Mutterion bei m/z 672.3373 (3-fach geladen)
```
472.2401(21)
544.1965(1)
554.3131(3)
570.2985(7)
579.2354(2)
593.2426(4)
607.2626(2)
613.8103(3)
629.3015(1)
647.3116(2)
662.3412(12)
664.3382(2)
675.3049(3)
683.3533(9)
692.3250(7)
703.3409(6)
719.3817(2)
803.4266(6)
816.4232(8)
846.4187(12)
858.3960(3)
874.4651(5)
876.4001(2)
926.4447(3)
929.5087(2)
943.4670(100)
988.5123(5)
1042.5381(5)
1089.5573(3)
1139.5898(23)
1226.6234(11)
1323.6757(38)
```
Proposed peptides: {"VDYSNLPSPVPYEELHR": "confident"}
PTMs: none
Molecular formula: C91H135N23O29
Theoretical neutral mass: 2013.9796 Da
Precursor mass error: +5.2 ppm
Intensity explained: 85%
Cleavages seen: 9 of 16
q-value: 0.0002
Order not shown by the fragments: V1-N5, E14-R17
Marked peaks: 472.2401 = y7²⁺, 554.3131 = y4, 570.2985 = y9²⁺, 579.2354 = b5, 613.8103 = y10²⁺, 662.3412 = y11²⁺, 664.3382 = a6, 675.3049 = b6-NH3, 683.3533 = y5, 692.3250 = b6, 846.4187 = y6, 858.3960 = b8-H2O, 876.4001 = b8, 926.4447 = y7-NH3, 943.4670 = y7, 1042.5381 = y8, 1139.5898 = y9, 1226.6234 = y10, 1323.6757 = y11

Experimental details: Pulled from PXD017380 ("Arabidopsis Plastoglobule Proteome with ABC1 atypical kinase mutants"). The sample comes from Arabidopsis thaliana. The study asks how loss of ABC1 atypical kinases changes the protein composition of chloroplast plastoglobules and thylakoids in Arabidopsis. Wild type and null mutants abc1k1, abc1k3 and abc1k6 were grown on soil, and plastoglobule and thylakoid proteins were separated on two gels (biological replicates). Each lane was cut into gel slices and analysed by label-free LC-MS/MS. Conditions of this sample: strain: Col-0; time: 2.5 weeks growth; medium: soil, 16 hour photoperiod. Digested with trypsin. Instrument: Q Exactive.